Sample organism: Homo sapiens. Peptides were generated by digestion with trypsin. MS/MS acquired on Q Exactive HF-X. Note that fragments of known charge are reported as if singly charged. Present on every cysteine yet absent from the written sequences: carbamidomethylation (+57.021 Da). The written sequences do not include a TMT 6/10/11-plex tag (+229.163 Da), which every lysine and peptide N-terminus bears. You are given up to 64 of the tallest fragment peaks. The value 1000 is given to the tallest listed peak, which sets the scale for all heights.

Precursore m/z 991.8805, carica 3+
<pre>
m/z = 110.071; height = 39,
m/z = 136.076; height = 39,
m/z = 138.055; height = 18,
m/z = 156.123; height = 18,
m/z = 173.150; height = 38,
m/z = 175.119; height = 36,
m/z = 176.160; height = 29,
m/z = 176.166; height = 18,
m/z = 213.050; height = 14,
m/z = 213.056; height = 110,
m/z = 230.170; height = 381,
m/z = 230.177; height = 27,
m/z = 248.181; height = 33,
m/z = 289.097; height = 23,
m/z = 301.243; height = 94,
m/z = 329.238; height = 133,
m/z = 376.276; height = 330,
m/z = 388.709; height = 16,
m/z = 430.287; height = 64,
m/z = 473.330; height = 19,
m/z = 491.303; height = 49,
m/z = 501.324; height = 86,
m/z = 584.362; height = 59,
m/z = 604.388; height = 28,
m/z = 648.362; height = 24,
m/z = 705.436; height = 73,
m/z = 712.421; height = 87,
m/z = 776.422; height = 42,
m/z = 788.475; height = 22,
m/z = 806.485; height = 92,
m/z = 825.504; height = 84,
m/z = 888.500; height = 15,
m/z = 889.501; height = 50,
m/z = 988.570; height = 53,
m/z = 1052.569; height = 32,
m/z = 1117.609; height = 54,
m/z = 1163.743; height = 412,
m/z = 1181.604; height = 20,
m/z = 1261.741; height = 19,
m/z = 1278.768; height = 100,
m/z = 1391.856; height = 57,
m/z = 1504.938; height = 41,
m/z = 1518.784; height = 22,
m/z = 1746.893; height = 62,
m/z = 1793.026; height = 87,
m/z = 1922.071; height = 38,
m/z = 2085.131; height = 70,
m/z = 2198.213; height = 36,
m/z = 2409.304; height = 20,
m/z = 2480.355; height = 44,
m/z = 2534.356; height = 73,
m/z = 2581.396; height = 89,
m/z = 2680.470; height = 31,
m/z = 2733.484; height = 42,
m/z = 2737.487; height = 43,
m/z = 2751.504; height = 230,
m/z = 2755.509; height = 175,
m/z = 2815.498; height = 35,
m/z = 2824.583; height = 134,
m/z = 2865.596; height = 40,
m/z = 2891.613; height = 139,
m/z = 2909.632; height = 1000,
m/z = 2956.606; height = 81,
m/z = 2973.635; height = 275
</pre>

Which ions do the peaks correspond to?
1163.743: y6+ | 230.170: intact tag | 376.276: y1+ | 2973.635: precursor+ | 329.238: b1+ | 1278.768: y7+ | 301.243: a1+ | 806.485: y5+ | 2581.396: y18-CH4SO+ | 712.421: b5-CH4SO+ | 1793.026: y11+ | 501.324: b3+ | 825.504: b6-CH4SO+ | 2534.356: b18-CH4SO+ | 705.436: y4+ | 2085.131: y13+ | 430.287: b2+ | 1746.893: b13-CH4SO+ | 584.362: b4-CH4SO+ | 1391.856: y8+ | 1117.609: b8-CH4SO+ | 988.570: b7-CH4SO+ | 889.501: b6+ | 491.303: y2+ | 2480.355: y17-CH4SO+ | 776.422: b5+ | 1504.938: y9+ | 136.076: imm Y | 1922.071: y12+ | 2198.213: y14+ | 1052.569: b7+ | 604.388: y3+ | 648.362: b4+ | 1518.784: b11-CH4SO+ | 788.475: y5-H2O+ | 2409.304: y16-CH4SO+ | 1181.604: b8+ | 473.330: a3+ | 1261.741: y7-NH3+ | 888.500: y11-NH3++

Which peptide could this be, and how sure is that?
VTAM(+15.99)QLYECQLIDKTTLDK
Assignment confidence: very high

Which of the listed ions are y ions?
y1, y2, y3, y4, y5, y6, y7, y8, y9, y11, y12, y13 and y14.